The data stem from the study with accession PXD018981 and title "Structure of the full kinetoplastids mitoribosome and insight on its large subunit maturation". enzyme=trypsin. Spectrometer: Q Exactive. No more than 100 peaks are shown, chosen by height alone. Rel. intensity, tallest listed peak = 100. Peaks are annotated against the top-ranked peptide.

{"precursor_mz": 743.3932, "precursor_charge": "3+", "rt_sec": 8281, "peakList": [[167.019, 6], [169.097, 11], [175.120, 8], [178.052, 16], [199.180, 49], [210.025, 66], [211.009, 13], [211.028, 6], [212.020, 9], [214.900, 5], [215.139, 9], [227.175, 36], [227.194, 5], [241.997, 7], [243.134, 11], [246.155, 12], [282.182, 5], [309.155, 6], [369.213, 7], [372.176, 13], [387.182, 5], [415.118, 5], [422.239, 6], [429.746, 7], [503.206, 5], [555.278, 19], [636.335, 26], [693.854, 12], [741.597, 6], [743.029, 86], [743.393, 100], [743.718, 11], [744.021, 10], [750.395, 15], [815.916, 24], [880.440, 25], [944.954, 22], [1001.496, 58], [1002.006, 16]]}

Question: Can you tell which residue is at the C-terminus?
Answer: Residue: arginine (R).

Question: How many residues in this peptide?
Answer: It contains 19 residues.

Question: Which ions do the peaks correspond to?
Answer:
175.120 y(1)+ +R
246.155 y(2)+ +A
429.746 y(7)++
636.335 y(11)++
693.854 y(12)++ +D
750.395 y(13)++ +L
815.916 y(14)++ +M
880.440 y(15)++ +E
944.954 y(16)++ +E
1001.496 y(17)++ +L
227.175 b(2)+ +LI
199.180 a(2)+
743.393 p+++
215.139 internal-LE-CO
243.134 internal-LE
372.176 internal-LEE
1002.006 y(17)++ M+1

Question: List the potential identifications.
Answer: LILEEMLDVQADLDRVEAR
Match probability: 99%

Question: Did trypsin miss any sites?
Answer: Yes, 1; the enzyme did not cut after R15.